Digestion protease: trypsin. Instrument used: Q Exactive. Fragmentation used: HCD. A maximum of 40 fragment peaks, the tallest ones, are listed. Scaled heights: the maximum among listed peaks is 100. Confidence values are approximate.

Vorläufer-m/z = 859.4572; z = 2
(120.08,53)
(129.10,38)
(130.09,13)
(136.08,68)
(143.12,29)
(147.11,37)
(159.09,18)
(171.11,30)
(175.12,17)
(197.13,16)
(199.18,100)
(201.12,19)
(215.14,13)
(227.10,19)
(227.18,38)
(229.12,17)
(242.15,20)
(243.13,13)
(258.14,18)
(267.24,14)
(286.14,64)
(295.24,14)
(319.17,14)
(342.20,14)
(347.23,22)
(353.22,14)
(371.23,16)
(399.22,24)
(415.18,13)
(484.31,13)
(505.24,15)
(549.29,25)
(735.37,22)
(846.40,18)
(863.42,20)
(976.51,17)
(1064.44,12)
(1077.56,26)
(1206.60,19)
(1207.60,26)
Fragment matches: 147.11 [y1 +K]; 347.23 [y3 +SI]; 549.29 [y5 +SD]; 735.37 [y6 +W]; 863.42 [y7 +Q]; 976.51 [y8 +I]; 1077.56 [y9 +T]; 1206.60 [y10 +E]; 227.18 [b2 +LL]; 342.20 [b3 +D]; 399.22 [b4 +G]; 129.10 [y1-H2O]; 130.09 [y1-NH3]; 846.40 [y7-NH3]; 199.18 [a2]; 371.23 [a4]; 143.12 [int. GL-CO]; 171.11 [int. GL]; 197.13 [int. TI-H2O]; 201.12 [int. SI]; 215.14 [int. TI]; 229.12 [int. LD]; 242.15 [int. IQ]; 243.13 [int. LE]; 286.14 [int. LDG]; 415.18 [int. DGLE]; 159.09 [imm. W]; 1207.60 [y10+i]
Top candidate: LLDGLETIQWSDSIK, 0.99
Calculated mass: 1716.8934 Da; Error: +3.7 ppm; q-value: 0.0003; Neutral mass: 1716.900 Da; Order taken from the database: S11-D12, S13-I14